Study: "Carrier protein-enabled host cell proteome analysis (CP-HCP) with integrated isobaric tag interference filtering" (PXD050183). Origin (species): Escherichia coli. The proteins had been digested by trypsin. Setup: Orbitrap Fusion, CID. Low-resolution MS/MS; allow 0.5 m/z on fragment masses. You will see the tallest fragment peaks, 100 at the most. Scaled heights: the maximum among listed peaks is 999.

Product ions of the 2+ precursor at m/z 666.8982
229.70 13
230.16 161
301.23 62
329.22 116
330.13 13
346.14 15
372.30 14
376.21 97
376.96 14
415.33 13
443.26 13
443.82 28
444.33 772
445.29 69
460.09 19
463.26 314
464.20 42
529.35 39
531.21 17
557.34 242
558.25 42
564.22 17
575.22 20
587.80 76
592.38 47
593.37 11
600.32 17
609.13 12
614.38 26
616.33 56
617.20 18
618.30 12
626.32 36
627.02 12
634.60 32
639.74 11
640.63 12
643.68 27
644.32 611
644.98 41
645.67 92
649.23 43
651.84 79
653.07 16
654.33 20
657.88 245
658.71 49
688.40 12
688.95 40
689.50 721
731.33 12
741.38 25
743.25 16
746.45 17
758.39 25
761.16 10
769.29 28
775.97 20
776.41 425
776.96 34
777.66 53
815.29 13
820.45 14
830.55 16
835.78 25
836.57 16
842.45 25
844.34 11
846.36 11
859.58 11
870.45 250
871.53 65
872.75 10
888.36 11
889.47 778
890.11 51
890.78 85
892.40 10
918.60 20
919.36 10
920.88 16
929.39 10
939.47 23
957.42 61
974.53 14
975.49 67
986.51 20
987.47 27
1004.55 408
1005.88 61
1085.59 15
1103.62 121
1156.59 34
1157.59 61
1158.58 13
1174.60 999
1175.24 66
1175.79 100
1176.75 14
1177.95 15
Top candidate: (+229.16)-VDLSPESK(+229.16)
Conf.: 99%
Runners-up: none close
Mods: a TMT 6/10/11-plex tag on the N-terminus and a TMT 6/10/11-plex tag on K8; Molecular formula: C53[13C]8H103N11[15N]2O19; Error: +8.7 ppm; Share of listed intensity explained: 63%; Protein: Universal stress protein A (uspA, P0AED2); Precursor neutral mass: 1331.782 Da; Peptide ends: one end was not made by the enzyme; Order not shown by the fragments: none
Peaks accounted for: 301.23: a1; 329.22: b1; 376.21: y1; 444.33: b2; 463.26: y2; 464.20: y2 13C; 529.35: a3; 557.34: b3; 558.25: b3 13C; 592.38: y3; 593.37: y3 13C; 616.33: a4; 626.32: b4-H2O; 644.32: b4; 657.88: precursor-H2O^2; 689.50: y4; 741.38: b5; 758.39: y5-H2O; 776.41: y5; 842.45: a6; 870.45: b6; 889.47: y6; 939.47: b7-H2O; 957.42: b7; 987.47: y7-NH3; 1004.55: y7